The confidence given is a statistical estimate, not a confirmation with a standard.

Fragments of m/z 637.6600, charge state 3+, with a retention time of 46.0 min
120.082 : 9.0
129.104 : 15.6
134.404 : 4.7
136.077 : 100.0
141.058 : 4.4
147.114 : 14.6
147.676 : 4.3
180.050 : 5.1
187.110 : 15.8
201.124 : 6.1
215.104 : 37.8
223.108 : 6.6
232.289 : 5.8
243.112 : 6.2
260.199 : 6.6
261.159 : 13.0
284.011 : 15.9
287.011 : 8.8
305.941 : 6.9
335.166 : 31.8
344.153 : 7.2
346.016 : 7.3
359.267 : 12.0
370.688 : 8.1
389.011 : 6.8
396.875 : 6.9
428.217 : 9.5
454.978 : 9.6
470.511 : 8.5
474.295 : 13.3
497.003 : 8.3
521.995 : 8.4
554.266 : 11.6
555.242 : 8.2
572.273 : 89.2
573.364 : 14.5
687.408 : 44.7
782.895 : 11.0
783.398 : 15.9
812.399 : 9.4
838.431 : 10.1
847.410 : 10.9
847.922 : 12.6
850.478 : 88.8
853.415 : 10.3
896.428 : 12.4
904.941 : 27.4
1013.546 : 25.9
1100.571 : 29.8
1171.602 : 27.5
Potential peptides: {"LSEQNPAASYYNVDVLK": 0.99}
Formula: C85H131N21O29
Calculated mass: 1909.9422 Da
Mass error: +8.4 ppm
Bonds covered: 12 of 16
Protein match: F-BAR domain only protein 2 (FCHO2, Q0JRZ9)
Position in protein: 642-658
Observed mass: 1909.958 Da
Fragment assignments: imm(Y) 136.08, b5 572.27, y7 850.48, y6 687.41, int. VD 215.10, y9 1100.57, y10 1171.60, y8 1013.55, y14-NH3++ 13C 783.40, int. VD-CO 187.11, y1-H2O 129.10, y1 147.11, y5 573.36, y4 474.30, y3 359.27, b5-H2O 554.27, y14-NH3++ 782.90, y15-NH3++ 847.41, int. NVDV 428.22, b5-NH3 555.24, y2 260.20, int. QN 243.11, b2 201.12

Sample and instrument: The sample was obtained from Homo sapiens. Proteins were subjected to digestion with trypsin. Acquired with HCD fragmentation.